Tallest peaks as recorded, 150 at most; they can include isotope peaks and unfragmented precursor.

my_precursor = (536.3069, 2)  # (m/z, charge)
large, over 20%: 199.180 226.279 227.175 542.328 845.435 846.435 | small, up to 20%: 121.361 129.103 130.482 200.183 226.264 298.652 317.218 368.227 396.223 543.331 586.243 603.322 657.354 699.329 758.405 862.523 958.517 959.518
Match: ILSTDPGAGLK - firm
Share of listed intensity explained: 81%; Bonds covered: 6 of 10; Organism: Chlamydomonas reinhardtii; Measured neutral mass: 1070.599 Da; Order taken from the database: P6-A8, G9-K11
Interpreted peaks: 317.218 = y3 | 542.328 = y6 | 657.354 = y7 | 758.405 = y8 | 845.435 = y9 | 958.517 = y10 | 227.175 = b2 | 129.103 = y1-H2O | 199.180 = a2 | 396.223 = int PGAGL | 200.183 = a2 iso1 | 543.331 = y6 iso1 | 846.435 = y9 iso1 | 959.518 = y10 iso1

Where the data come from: Species in the dataset: Synechocystis sp. PCC 6803 and Chlamydomonas reinhardtii. Conditions of this sample: extract: co-immunoprecipitation eluate, in-gel trypsin digest. Protein digestion was performed with trypsin. Frag. method: HCD.